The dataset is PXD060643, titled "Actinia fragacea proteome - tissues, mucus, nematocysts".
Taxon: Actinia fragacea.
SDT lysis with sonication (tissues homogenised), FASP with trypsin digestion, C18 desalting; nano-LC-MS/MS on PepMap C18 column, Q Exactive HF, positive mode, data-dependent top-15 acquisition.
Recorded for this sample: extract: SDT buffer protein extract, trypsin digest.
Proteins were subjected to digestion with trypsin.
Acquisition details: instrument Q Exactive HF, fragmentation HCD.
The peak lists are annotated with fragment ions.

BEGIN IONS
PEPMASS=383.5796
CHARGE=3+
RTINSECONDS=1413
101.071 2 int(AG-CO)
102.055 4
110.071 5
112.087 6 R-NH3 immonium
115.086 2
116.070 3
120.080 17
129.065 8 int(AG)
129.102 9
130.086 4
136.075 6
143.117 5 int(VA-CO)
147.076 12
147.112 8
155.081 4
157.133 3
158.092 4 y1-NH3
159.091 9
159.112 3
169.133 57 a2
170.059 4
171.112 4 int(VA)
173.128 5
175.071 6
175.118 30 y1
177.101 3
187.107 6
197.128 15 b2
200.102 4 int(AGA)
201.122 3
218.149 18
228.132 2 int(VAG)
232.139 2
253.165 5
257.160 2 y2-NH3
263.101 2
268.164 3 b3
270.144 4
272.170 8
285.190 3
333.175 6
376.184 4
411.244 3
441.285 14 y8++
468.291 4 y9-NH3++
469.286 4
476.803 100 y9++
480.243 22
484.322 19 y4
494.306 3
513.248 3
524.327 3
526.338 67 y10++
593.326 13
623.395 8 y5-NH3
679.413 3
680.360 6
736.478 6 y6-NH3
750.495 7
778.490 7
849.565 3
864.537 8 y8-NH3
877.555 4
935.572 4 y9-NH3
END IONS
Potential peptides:
1. PVAGAIRPIVR | 99%
Chemical formula: C52H93N17O12
Monoisotopic mass: 1147.7190 Da
Precursor mass error: -1.7 ppm
Bonds covered: 5 of 10
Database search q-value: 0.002
Measured neutral mass: 1147.717 Da
Residues the ladder does not order: G4-R7, P8-V10